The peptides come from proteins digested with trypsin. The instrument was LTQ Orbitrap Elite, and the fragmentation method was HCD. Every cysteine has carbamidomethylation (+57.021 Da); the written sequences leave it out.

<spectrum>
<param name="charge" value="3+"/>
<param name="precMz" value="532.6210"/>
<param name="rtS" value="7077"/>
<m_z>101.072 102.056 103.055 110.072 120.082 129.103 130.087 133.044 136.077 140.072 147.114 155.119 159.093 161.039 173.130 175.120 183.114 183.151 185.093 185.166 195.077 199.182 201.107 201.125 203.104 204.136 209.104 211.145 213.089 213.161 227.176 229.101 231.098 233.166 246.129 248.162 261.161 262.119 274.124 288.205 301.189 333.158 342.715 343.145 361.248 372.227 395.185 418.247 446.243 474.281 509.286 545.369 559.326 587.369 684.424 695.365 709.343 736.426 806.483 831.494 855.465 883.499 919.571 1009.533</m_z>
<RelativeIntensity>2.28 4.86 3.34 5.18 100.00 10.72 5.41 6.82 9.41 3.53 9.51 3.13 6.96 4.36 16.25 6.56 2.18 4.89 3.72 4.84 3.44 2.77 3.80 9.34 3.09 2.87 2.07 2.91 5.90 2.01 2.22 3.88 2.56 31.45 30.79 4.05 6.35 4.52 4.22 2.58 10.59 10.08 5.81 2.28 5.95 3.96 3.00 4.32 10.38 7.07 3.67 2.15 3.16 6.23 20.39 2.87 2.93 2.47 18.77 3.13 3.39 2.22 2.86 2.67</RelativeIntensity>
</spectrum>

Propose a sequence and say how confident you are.
1) CISILSNLWHAPGK (confidence 0.99)

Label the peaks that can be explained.
147.11	y1
204.14	y2
301.19	y3
372.23	y4
509.29	y5
695.37	y6
1009.53	y9
274.12	b2
129.10	y1-18
130.09	y1-17
343.15	b3-18
133.04	a1
246.13	a2
333.16	a3
395.19	internal-WHA
110.07	H immonium
159.09	W immonium

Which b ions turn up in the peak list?
b2.

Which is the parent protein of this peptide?
Glutamate decarboxylase (GAD1, A0A1D8PF79), residues 113 to 126.

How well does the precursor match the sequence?
The calculated m/z equals 532.6169; accordingly, the error equals +7.6 ppm.